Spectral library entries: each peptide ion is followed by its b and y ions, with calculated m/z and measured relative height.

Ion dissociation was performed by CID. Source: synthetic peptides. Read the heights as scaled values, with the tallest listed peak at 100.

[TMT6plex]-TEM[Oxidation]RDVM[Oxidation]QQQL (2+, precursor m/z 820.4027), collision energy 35
[460.2605, 25] [b2]
[690.8261, 25] [b9++]
[754.8554, 100] [b10++]
[763.3970, 25] [b4]
[878.4240, 50] [b5]

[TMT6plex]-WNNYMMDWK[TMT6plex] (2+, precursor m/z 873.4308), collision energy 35
[376.2757, 8] [y1]
[416.2495, 4] [b1]
[530.2924, 4] [b2]
[562.3550, 87] [y2]
[644.3354, 9] [b3]
[677.3820, 5] [y3]
[807.3987, 7] [b4]
[808.4225, 10] [y4]
[938.4392, 8] [b5]
[939.4630, 10] [y5]
[1069.4796, 5] [b6]
[1102.5262, 7] [y6]
[1184.5066, 100] [b7]
[1216.5692, 7] [y7]
[1330.6122, 10] [y8]
[1370.5859, 4] [b8]

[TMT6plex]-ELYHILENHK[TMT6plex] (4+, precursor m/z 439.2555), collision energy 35
[257.1710, 21] [y2++]
[314.1924, 47] [y3++]
[359.2128, 8] [b1]
[373.8873, 37] [y7+++]
[376.2757, 50] [y1]
[378.7137, 9] [y4++]
[386.7132, 100] [b4++]
[428.2417, 4] [y8+++]
[443.2552, 22] [b5++]
[460.2487, 33] [b9+++]
[472.2969, 22] [b2]
[491.7978, 58] [y6++]
[499.7972, 15] [b6++]
[513.3347, 7] [y2]
[560.3273, 13] [y7++]
[564.3185, 44] [b7++]
[621.3400, 34] [b8++]
[627.3776, 3] [y3]
[635.3602, 65] [b3]
[756.4202, 1] [y4]
[772.4191, 10] [b4]
[869.5042, 1] [y5]
[885.5032, 2] [b5]

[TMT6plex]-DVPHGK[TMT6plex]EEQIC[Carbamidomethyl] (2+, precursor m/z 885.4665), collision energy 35
[345.1971, 34] [b1]
[444.2656, 22] [b2]
[518.2708, 3] [y6++]
[541.3184, 3] [b3]
[546.8319, 4] [b6++]
[611.3532, 9] [b7++]
[615.3109, 13] [y8++]
[663.8373, 16] [y9++]
[675.8745, 31] [b8++]
[678.2763, 12] [y5]
[713.3715, 14] [y10++]
[735.3987, 5] [b5]
[739.9038, 60] [b9++]
[796.4459, 100] [b10++]
[1035.5342, 7] [y6]
[1092.6566, 21] [b6]
[1229.6146, 6] [y8]
[1326.6674, 37] [y9]
[1350.7418, 2] [b8]
[1425.7357, 19] [y10]

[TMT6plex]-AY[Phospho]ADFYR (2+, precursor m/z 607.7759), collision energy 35
[175.1190, 5] [y1]
[301.2073, 3] [b1]
[338.1823, 9] [y2]
[485.2507, 100] [y3]
[544.2370, 4] [b2]
[600.2776, 9] [y4]
[730.3010, 98] [b4]
[877.3694, 13] [b5]
[914.3444, 1] [y6]
[1040.4327, 6] [b6]

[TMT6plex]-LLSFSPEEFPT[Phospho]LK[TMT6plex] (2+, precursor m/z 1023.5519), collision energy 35
[343.2543, 23] [b1]
[376.2757, 68] [y1]
[456.3383, 41] [b2]
[489.3598, 59] [y2]
[543.3704, 23] [b3]
[586.7937, 9] [y7++]
[635.3201, 5] [y8++]
[670.3738, 36] [y3]
[678.8361, 5] [y9++]
[690.4388, 36] [b4]
[752.3703, 9] [y10++]
[767.4266, 32] [y4]
[777.4708, 91] [b5]
[795.8864, 18] [y11++]
[852.4283, 14] [y12++]
[874.5236, 27] [b6]
[914.4950, 32] [y5]
[1003.5662, 32] [b7]
[1043.5376, 5] [y6]
[1132.6088, 59] [b8]
[1172.5802, 32] [y7]
[1269.6329, 23] [y8]
[1279.6771, 100] [b9]
[1356.6649, 5] [y9]
[1590.7654, 5] [y11]
[1670.8280, 14] [b12]
[1703.8495, 9] [y12]

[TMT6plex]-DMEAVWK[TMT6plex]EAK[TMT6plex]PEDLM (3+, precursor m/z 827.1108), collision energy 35
[345.1971, 18] [b1]
[604.2647, 27] [y5]
[605.2802, 36] [b3]
[659.8651, 36] [b7++]
[676.3173, 36] [b4]
[724.3864, 64] [b8++]
[759.9050, 55] [b9++]
[775.3857, 55] [b5]
[852.9734, 27] [y10++]
[902.5076, 9] [y11++]
[938.5339, 100] [b10++]
[961.5226, 36] [y6]
[1002.5474, 9] [y13++]
[1032.5597, 73] [y7]
[1068.0677, 36] [y14++]
[1161.6023, 100] [y8]

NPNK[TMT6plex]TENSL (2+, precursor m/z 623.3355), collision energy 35
[212.1030, 1] [b2]
[219.1339, 4] [y2]
[326.1459, 2] [b3]
[333.1768, 11] [y3]
[342.2055, 1] [b4++]
[392.7294, 6] [b5++]
[457.2507, 17] [b6++]
[460.7661, 3] [y6++]
[462.2195, 5] [y4]
[514.2722, 19] [b7++]
[517.7876, 18] [y7++]
[557.7881, 64] [b8++]
[563.2672, 25] [y5]
[566.3140, 100] [y8++]
[683.4038, 40] [b4]
[784.4515, 13] [b5]
[913.4941, 23] [b6]
[920.5250, 19] [y6]
[1027.5370, 3] [b7]
[1034.5680, 3] [y7]

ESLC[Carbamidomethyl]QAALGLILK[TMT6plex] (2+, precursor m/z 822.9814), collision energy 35
[330.1660, 1] [b3]
[376.2757, 55] [y1]
[443.3204, 1] [y6++]
[489.3598, 79] [y2]
[490.1966, 14] [b4]
[578.3868, 2] [y9++]
[602.4438, 61] [y3]
[618.2552, 4] [b5]
[658.4021, 8] [y10++]
[689.2923, 7] [b6]
[714.9442, 5] [y11++]
[715.5280, 25] [y4]
[758.4601, 6] [y12++]
[760.3294, 14] [b7]
[772.5494, 100] [y5]
[873.4135, 31] [b8]
[885.6335, 33] [y6]
[930.4349, 11] [b9]
[956.6706, 21] [y7]
[1027.7076, 15] [y8]
[1043.5190, 27] [b10]
[1155.7662, 11] [y9]
[1156.6030, 40] [b11]
[1269.6871, 29] [b12]
[1315.7969, 6] [y10]

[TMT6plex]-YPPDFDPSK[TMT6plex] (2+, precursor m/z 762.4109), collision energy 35
[376.2757, 6] [y1]
[393.2336, 24] [b1]
[463.3078, 2] [y2]
[490.2863, 2] [b2]
[517.7714, 2] [y7++]
[560.3605, 100] [y3]
[566.2978, 58] [y8++]
[675.3875, 6] [y4]
[702.3660, 22] [b4]
[822.4559, 15] [y5]
[849.4344, 1] [b5]
[937.4828, 2] [y6]
[964.4614, 69] [b6]
[1034.5356, 3] [y7]
[1131.5884, 40] [y8]

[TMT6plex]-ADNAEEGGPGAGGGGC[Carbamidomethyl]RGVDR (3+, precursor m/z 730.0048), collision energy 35
[301.2073, 4] [b1]
[416.2343, 23] [b2]
[438.7089, 1] [y8++]
[446.2358, 7] [y4]
[467.2196, 2] [y9++]
[495.7303, 2] [y10++]
[530.2772, 8] [b3]
[531.2489, 4] [y11++]
[601.3143, 13] [b4]
[602.3369, 4] [y5]
[608.2860, 6] [y13++]
[636.7968, 4] [y14++]
[665.3075, 58] [y15++]
[794.3500, 2] [y17++]
[829.8686, 6] [y18++]
[859.3995, 29] [b6]
[871.8893, 10] [b17++]
[886.8901, 44] [y19++]
[900.4001, 2] [b18++]
[916.4210, 10] [b7]
[933.4319, 1] [y9]
[944.4036, 10] [y20++]
[949.9343, 5] [b19++]
[973.4424, 30] [b8]
[1007.4478, 100] [b20++]
[1127.5166, 1] [b10]
[1198.5537, 5] [b11]
[1255.5752, 1] [b12]
[1312.5967, 1] [b13]

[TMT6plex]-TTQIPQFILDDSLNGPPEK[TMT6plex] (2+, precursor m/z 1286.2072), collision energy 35
[376.2757, 7] [y1]
[432.2656, 8] [b2]
[505.3183, 1] [y2]
[560.3242, 57] [b3]
[593.3193, 2] [y9++]
[602.3711, 12] [y3]
[673.4082, 100] [b4]
[699.4238, 45] [y4]
[756.4453, 53] [y5]
[770.4610, 2] [b5]
[870.4882, 22] [y6]
[898.5195, 13] [b6]
[901.4803, 2] [y14++]
[950.0067, 4] [y15++]
[983.5723, 8] [y7]
[1006.5487, 2] [y16++]
[1045.5880, 20] [b7]
[1070.6044, 92] [y8]
[1158.6720, 26] [b8]
[1185.6312, 58] [y9]
[1271.7561, 13] [b9]
[1300.6582, 15] [y10]
[1386.7831, 56] [b10]
[1413.7423, 31] [y11]
[1501.8099, 53] [b11]
[1526.8263, 16] [y12]
[1588.8420, 7] [b12]
[1673.8948, 9] [y13]
[1701.9260, 8] [b13]
[1815.9690, 16] [b14]
[1872.9905, 24] [b15]
[1899.0061, 98] [y15]
[1970.0432, 1] [b16]

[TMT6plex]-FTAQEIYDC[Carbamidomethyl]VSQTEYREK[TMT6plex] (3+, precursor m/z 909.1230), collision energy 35
[331.2133, 2] [y3++]
[376.2757, 20] [y1]
[377.2386, 10] [b1]
[412.7450, 12] [y4++]
[477.2663, 2] [y5++]
[478.2863, 7] [b2]
[505.3183, 9] [y2]
[549.3234, 5] [b3]
[591.8195, 2] [y7++]
[635.3354, 7] [y8++]
[661.4194, 4] [y3]
[677.3820, 10] [b4]
[684.8697, 5] [y9++]
[764.8850, 100] [y10++]
[806.4246, 27] [b5]
[822.3984, 11] [y11++]
[824.4828, 7] [y4]
[919.5087, 22] [b6]
[953.5254, 5] [y5]
[960.4722, 25] [y13++]
[1054.5730, 10] [y6]
[1082.5720, 9] [b7]
[1089.0227, 7] [y15++]
[1111.0253, 5] [b16++]
[1124.5413, 23] [y16++]
[1175.0652, 40] [y17++]
[1182.6316, 6] [y7]
[1197.5989, 40] [b8]
[1269.6637, 9] [y8]
[1357.6295, 5] [b9]
[1368.7321, 2] [y9]
[1456.6980, 4] [b10]
[1528.7627, 6] [y10]
[1543.7300, 2] [b11]
[1643.7897, 5] [y11]
[1671.7886, 1] [b12]
[1806.8530, 2] [y12]
[1901.8789, 1] [b14]